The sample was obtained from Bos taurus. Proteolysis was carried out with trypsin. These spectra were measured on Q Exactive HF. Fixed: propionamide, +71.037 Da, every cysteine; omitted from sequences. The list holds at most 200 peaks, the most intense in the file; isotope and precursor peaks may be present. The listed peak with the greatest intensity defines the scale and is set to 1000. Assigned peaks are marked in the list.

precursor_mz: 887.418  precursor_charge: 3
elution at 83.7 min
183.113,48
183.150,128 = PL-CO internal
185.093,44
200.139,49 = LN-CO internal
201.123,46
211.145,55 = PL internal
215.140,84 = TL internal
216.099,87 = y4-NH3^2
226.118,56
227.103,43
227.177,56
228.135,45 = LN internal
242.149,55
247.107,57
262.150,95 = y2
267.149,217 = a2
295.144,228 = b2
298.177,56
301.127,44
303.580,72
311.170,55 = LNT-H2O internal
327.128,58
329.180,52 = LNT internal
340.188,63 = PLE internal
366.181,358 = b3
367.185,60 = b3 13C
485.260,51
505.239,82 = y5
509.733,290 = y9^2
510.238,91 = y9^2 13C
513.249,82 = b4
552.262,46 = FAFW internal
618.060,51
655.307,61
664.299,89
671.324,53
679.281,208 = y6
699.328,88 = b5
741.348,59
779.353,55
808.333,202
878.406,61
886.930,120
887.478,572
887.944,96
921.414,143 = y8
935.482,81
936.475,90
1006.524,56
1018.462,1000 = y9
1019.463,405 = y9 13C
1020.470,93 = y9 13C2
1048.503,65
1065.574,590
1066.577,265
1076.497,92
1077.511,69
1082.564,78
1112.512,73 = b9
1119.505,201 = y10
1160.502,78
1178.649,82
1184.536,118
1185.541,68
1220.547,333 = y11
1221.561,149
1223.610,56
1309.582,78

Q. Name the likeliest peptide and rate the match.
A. FFAFWGQDLNTLTTPLECGGESR
Estimated probability: 99%

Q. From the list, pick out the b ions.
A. b2, b3, b4, b5 and b9.

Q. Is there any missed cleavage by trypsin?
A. Count: 0.

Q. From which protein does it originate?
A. Pyruvate dehydrogenase phosphatase regulatory subunit, mitochondrial (PDPR, O46504), residues 717 to 739.

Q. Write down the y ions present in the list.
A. y2, y5, y6, y8, y9, y10 and y11.